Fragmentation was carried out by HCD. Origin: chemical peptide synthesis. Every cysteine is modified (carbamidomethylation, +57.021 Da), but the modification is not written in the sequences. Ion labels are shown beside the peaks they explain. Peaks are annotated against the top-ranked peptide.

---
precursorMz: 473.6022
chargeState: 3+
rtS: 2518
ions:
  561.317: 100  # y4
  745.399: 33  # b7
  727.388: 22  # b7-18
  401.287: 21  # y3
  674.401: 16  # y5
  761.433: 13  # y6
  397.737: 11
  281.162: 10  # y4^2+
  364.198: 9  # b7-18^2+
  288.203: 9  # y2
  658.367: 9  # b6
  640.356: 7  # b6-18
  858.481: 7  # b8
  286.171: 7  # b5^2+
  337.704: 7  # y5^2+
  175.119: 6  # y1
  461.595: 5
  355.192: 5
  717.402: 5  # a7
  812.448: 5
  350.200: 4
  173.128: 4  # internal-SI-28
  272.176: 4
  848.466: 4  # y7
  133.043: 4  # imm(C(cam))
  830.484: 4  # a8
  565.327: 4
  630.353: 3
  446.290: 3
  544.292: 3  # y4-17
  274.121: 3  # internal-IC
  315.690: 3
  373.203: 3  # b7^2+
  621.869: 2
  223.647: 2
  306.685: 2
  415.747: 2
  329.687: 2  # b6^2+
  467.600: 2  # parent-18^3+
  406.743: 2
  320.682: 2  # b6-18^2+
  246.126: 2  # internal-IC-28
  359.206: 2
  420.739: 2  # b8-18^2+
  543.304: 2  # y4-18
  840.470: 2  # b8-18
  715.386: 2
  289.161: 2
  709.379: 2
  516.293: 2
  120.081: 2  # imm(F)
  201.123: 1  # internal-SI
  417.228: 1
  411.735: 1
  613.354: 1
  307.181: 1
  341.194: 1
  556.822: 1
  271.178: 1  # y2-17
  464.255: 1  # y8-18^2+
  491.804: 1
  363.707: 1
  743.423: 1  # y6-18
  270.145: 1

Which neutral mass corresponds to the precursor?
1417.785 Da, calculated as (m/z − 1.00728) × 3.

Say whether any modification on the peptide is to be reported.
Modifications to report: none.

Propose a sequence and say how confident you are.
* LRGFPSSICLLR [0.99]

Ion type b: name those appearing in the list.
b5, b6, b7 and b8.

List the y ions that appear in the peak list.
y1, y2, y3, y4, y5, y6 and y7.

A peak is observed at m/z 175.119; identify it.
Ion y1 is the peak at m/z 175.119: the last residue (R), charge 1+.